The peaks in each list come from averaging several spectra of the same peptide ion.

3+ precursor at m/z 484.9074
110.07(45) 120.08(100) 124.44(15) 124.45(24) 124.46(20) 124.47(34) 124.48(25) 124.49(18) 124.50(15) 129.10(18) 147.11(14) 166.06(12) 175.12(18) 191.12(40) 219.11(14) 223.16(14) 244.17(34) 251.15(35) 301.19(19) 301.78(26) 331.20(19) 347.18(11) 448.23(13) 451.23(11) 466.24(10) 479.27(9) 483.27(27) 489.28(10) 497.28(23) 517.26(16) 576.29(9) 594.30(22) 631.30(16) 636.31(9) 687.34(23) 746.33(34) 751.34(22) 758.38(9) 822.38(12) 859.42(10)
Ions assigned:
y1	147.11
y2	244.17
y3	331.20
y5	517.26
y6	631.30
y7	746.33
y8	859.42
b2	251.15
b4	466.24
b5	594.30
y1-H2O	129.10
b3-H2O	347.18
b4-H2O	448.23
b5-H2O	576.29
a2	223.16
imm(H)	110.07
Possible sequences:
* HLNTQLN[+0.9840]NGESPK (likely)
* HLNTQLNN[+0.9840]GESPK (unlikely)
Localization is not certain.
Protein's organism: Escherichia coli

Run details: Sample source (organism): Escherichia coli. The fragmentation method was HCD.